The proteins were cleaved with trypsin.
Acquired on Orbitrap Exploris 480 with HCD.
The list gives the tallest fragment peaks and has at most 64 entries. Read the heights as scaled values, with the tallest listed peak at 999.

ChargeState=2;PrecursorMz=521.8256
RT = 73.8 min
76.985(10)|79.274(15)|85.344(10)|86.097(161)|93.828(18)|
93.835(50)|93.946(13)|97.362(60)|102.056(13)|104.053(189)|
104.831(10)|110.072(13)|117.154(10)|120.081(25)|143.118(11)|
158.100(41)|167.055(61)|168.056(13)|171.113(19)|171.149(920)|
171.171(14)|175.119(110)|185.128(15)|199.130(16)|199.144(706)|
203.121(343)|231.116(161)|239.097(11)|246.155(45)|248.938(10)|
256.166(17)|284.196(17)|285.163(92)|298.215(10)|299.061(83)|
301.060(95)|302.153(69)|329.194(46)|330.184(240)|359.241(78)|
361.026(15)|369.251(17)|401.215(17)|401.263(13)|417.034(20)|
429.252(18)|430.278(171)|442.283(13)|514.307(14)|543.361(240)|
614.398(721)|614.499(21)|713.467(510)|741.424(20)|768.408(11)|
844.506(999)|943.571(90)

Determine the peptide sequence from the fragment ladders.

Precursor m/z 521.8256 at 2+ works out to 1041.637 Da neutral mass.

The y-ion series, read from the C-terminus, with a start of 19.018 (water plus a proton):
y1 175.119: +156.101 = R
y2 246.155: +71.036 = A
y3 359.241: +113.086 = L/I
y4 430.278: +71.037 = A
y5 543.361: +113.083 = L/I
y6 614.398: +71.037 = A
y7 713.467: +99.069 = V
y8 844.506: +131.039 = M
y9 943.571: +99.065 = V
From the final y ion to the full peptide (MH+): 99.07 = V

b series, read from the N-terminus, beginning at a proton (1.007):
b2 199.144: +198.137 = a mass that would fit V + V
b3 330.184: +131.040 = M
b4 429.252: +99.068 = V

The peptide that matches is VVMVALALAR, with a calculated mass of 1041.637 Da. Telling L from I takes more than these masses.

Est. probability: 99%
Fragment annotation: 86.097 = imm L/I, 104.053 = imm M, 143.118 = int(VA-CO), 171.113 = int(VA), 171.149 = a2+, 175.119 = y1+, 185.128 = int(AL), 199.144 = b2+, 203.121 = int(VM-CO), 231.116 = int(VM), 246.155 = y2+, 256.166 = int(ALA), 284.196 = int(VAL), 298.215 = int(LAL), 302.153 = int(MVA), 330.184 = b3+, 359.241 = y3+, 369.251 = int(ALAL), 429.252 = b4+, 430.278 = y4+, 543.361 = y5+, 614.398 = y6+, 713.467 = y7+, 844.506 = y8+, 943.571 = y9+